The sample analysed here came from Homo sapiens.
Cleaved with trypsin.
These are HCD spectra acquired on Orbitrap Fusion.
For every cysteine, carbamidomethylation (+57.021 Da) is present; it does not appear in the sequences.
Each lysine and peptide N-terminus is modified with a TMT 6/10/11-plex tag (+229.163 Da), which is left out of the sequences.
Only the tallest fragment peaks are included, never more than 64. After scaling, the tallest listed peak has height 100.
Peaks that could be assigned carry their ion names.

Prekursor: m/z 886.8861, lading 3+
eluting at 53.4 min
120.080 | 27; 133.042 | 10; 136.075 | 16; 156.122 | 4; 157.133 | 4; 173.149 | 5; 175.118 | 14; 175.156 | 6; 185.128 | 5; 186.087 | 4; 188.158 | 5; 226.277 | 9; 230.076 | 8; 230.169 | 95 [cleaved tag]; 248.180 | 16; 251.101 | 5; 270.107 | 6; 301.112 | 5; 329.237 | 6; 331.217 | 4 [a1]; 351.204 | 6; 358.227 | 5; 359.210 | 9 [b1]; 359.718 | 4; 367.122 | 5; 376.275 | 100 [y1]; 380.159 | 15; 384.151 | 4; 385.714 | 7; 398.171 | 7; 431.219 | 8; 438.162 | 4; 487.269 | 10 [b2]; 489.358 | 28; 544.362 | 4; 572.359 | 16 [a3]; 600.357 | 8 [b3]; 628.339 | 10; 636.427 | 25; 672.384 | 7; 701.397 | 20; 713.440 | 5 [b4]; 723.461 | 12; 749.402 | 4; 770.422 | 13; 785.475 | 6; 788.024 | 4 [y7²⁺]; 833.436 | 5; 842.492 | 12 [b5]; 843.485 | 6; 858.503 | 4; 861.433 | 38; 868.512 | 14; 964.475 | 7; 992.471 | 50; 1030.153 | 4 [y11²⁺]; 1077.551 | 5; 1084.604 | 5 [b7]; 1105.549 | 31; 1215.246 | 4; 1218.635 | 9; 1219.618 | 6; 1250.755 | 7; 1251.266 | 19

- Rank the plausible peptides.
  EQIIELELKEEIKK
Estimated probability: 98%